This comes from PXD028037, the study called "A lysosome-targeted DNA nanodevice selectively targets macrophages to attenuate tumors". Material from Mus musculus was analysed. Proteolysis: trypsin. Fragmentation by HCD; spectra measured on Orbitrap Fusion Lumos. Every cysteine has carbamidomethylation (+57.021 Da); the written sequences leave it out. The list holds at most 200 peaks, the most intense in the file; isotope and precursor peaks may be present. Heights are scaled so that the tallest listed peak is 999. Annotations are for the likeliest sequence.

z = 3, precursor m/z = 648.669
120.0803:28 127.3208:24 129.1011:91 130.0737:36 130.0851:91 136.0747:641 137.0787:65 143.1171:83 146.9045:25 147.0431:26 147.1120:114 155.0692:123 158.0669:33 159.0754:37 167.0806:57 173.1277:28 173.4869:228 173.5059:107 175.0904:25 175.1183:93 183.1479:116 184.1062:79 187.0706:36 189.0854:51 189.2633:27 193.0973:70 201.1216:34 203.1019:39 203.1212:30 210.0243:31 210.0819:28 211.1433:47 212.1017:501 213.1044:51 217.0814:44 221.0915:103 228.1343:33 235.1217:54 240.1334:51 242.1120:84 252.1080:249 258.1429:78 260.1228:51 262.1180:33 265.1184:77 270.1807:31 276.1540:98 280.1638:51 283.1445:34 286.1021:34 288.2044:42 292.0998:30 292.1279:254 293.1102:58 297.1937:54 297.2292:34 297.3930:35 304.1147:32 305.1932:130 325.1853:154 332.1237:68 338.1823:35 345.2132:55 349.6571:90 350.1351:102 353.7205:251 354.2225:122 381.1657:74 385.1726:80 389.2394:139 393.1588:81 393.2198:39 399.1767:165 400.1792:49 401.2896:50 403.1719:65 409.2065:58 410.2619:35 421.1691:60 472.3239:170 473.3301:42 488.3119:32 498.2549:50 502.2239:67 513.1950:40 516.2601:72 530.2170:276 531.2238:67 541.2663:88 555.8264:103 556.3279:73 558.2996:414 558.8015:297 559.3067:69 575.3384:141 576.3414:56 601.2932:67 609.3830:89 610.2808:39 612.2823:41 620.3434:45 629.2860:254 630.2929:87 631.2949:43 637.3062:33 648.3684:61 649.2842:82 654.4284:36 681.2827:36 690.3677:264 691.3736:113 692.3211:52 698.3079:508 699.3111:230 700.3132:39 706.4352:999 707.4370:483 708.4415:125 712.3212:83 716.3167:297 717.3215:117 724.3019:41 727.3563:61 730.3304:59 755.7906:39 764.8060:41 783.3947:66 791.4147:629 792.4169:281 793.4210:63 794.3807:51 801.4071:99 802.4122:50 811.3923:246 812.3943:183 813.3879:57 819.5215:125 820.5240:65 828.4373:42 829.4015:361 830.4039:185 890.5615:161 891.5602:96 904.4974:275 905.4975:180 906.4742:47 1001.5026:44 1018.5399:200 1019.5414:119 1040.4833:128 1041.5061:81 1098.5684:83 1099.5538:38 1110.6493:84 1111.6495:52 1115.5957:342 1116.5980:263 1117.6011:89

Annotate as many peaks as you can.
- 147.11: y1 +K
- 276.15: y2 +E
- 389.24: y3 +I
- 488.31: y4 +V
- 575.34: y5 +S
- 690.37: y6 +D
- 791.41: y7 +T
- 904.50: y8 +I
- 1018.54: y9 +N
- 1115.60: y10 +P
- 558.30: y10^2
- 252.11: b2 +HN
- 399.18: b3 +F
- 530.22: b4 +M
- 629.29: b5 +V
- 716.32: b6 +S
- 829.40: b7 +L
- 129.10: y1-H2O
- 130.09: y1-NH3
- 258.14: y2-H2O
- 1098.57: y10-NH3
- 381.17: b3-H2O
- 513.20: b4-NH3
- 698.31: b6-H2O
- 349.66: b6-H2O^2
- 811.39: b7-H2O
- 502.22: a4
- 601.29: a5
- 801.41: a7
- 173.13: int. SL-CO
- 183.15: int. LP-CO
- 184.11: int. PN-CO
- 189.09: int. TD-CO
- 201.12: int. SL
- 211.14: int. LP
- 212.10: int. PN
- 217.08: int. TD
- 228.13: int. NI
- 262.12: int. NF
- 286.10: int. TDS-H2O
- 304.11: int. TDS
- 325.19: int. LPN
- 393.16: int. NFM
- 120.08: immonium F
- 213.10: int. PN+i
- 400.18: b3+i
- 531.22: b4+i
- 558.80: y10^2+i
- 559.31: y10^2+2i
- 576.34: y5+i
- 630.29: b5+i
- 631.29: b5+2i
- 691.37: y6+i
- 699.31: b6-H2O+i
- 700.31: b6-H2O+2i
- 717.32: b6+i
- 792.42: y7+i
- 793.42: y7+2i
- 802.41: a7+i
- 812.39: b7-H2O+i
- 830.40: b7+i
- 905.50: y8+i
- 1019.54: y9+i
- 1116.60: y10+i
- 1117.60: y10+2i

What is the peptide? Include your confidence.
HNFMVSLPNITDSVIEK - 0.99

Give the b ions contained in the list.
b2, b3, b4, b5, b6 and b7.

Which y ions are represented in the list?
y1, y2, y3, y4, y5, y6, y7, y8, y9 and y10.